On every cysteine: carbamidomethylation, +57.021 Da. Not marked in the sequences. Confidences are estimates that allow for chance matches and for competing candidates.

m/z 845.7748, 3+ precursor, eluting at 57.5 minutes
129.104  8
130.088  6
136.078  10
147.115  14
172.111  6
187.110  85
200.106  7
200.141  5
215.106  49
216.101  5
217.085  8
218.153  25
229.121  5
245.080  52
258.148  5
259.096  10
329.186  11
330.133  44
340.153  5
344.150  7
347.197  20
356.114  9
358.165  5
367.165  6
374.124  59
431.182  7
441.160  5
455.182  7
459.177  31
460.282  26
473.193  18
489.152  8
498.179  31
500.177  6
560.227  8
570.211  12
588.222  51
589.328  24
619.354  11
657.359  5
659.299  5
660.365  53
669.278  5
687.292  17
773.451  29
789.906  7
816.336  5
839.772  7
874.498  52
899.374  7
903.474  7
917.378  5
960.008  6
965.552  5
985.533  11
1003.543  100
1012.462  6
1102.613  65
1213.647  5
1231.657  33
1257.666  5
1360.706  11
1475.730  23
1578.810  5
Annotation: y1 +K (147.12), y5 (619.35), y8 +AFK (965.55), y10 +YE (1257.67), y13 +GTY (1578.81), y13 2+ (789.91), y15 2+ +NI (903.47), y16 2+ +I (960.01), b2 +QA (200.11), y1-H2O (129.10), y1-NH3 (130.09), y2-H2O (258.15), a2 (172.11), prec-H2O 3+ (839.77), imm Y (136.08)
Shortlist:
1. QATTSQINIGTYYEAFKPFVEK, probability 0.90
PTMs: none
Molecular formula: C117H175N27O36
Precursor error: +13.1 ppm
Matched intensity: 9%
Bonds covered: 8 of 21
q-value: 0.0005
From protein: DegV family protein (RAK27_17115, A0AAW9K973)
Organism: Carnobacterium maltaromaticum
Neutral mass: 2534.303 Da
Stretches of unproven order: Q1-A2, T3-Q6, N8-I9, G10-Y12, Y13-E14, A15-K17, P18-E21

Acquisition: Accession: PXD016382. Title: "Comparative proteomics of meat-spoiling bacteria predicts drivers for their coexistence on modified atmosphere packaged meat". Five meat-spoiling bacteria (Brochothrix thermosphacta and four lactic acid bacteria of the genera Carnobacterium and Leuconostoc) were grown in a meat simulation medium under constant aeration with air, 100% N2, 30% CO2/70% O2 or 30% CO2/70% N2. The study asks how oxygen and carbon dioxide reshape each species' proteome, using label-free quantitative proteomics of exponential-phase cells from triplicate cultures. Experimental condition: material: bacterial cells; medium: meat simulation medium; time: exponential growth phase. Enzyme used for proteolysis: trypsin. The fragmentation method was HCD, and the measurements were made on Q Exactive HF-X.